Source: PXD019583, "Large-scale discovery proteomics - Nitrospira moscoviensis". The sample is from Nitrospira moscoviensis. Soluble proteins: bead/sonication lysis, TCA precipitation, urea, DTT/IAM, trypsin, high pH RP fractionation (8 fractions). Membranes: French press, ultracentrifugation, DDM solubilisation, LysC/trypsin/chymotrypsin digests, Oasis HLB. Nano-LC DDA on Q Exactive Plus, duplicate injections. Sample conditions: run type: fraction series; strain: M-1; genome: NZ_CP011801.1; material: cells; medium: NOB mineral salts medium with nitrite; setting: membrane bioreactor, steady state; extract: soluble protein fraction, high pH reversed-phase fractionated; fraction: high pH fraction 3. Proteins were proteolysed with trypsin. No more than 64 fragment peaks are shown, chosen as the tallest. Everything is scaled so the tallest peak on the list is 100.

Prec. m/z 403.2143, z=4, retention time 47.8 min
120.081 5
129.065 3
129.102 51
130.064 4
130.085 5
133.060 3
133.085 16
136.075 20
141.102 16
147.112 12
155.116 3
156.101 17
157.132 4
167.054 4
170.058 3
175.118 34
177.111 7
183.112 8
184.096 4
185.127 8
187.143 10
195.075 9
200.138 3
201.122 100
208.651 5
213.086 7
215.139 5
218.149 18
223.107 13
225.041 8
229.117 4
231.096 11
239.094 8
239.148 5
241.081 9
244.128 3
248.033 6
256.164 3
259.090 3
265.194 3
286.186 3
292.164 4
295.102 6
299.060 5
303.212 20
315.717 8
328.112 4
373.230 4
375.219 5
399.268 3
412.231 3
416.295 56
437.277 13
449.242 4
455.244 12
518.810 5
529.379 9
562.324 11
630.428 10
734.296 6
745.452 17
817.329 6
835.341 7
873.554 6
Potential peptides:
* DIEESYKDTILKR [0.99]
Mods: none; Molecular formula: C70H116N18O25; Matched intensity: 56%; Cleavages seen: 10 of 12; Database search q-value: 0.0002; From protein: Trigger factor (tig, A0A0K2G6S9); Taxon: Nitrospira moscoviensis
Interpreted peaks: y1 (175.12); y2 (303.21); y3 (416.30); y3²⁺ (208.65); y4 (529.38); y4²⁺ (265.19); y5 (630.43); y5²⁺ (315.72); y6 (745.45); y6²⁺ (373.23); y7 (873.55); y7²⁺ (437.28); y8²⁺ (518.81); y9²⁺ (562.32); y9³⁺ (375.22); b2 (229.12); y2-NH3 (286.19); y3-NH3 (399.27); y3-NH3²⁺ (200.14); a2 (201.12); internal-TI-CO (187.14); internal-TI (215.14); internal-EE-CO (231.10); internal-EE-H2O (241.08); internal-KD (244.13); internal-EE (259.09); internal-YK (292.16); imm(Y) (136.08)